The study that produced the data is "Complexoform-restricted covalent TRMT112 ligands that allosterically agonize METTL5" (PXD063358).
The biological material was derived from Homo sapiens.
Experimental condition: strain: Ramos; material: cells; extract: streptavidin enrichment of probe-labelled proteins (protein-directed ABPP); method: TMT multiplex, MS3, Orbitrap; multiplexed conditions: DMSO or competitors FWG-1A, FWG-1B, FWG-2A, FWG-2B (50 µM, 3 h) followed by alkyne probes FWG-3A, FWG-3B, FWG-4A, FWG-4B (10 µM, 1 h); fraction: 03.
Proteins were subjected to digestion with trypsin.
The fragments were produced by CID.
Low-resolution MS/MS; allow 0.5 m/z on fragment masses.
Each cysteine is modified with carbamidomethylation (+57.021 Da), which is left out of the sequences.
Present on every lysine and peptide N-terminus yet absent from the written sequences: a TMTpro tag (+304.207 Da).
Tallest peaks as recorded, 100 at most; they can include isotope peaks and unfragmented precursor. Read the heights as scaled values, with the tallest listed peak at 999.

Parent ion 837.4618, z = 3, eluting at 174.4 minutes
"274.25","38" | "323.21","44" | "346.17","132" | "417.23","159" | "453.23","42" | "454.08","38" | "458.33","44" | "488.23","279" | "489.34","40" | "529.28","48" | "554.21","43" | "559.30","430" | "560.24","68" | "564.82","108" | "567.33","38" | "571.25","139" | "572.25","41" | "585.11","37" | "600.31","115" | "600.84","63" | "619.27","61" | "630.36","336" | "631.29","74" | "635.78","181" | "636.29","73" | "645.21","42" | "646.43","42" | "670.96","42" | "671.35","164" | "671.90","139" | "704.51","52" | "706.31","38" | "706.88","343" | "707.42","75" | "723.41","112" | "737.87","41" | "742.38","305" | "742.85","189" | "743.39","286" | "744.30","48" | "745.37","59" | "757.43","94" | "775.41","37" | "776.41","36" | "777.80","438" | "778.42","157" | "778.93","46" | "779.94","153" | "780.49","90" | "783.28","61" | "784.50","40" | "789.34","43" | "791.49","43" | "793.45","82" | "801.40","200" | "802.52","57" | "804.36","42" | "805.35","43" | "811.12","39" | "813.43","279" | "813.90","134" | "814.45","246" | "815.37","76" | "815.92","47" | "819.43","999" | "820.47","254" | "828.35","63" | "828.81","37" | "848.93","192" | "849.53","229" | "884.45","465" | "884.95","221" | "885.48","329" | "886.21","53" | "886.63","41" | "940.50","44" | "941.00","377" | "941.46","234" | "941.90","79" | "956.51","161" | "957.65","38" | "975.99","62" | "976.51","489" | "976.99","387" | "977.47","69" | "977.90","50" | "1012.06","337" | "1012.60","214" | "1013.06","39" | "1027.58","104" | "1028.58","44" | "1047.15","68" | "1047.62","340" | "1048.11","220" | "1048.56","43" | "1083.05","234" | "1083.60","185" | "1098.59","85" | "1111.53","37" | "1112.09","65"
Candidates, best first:
1) ASAPAAAAAAAAAAAAAAAALAAAAGGGR | 90%
PTMs: only the fixed ones; Explained intensity: 46%; Bonds covered: 13 of 28; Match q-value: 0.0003; Protein's organism: Homo sapiens
Peak assignments: 346.17 y4, 417.23 y5, 488.23 y6, 489.34 y6 13C, 559.30 y7, 560.24 y7 13C, 630.36 y8, 671.35 b14(2+), 706.88 b15(2+), 742.38 b16(2+), 743.39 y9, 744.30 y9 13C, 777.80 b17(2+), 813.43 b18(2+), 814.45 y10, 815.37 y10 13C, 848.93 b19(2+), 884.45 b20(2+), 885.48 y11, 940.50 y25(2+), 956.51 y12, 957.65 y12 13C, 976.51 b22(2+), 1012.06 b23(2+), 1027.58 y13, 1028.58 y13 13C, 1047.62 b24(2+), 1083.05 b25(2+), 1098.59 y14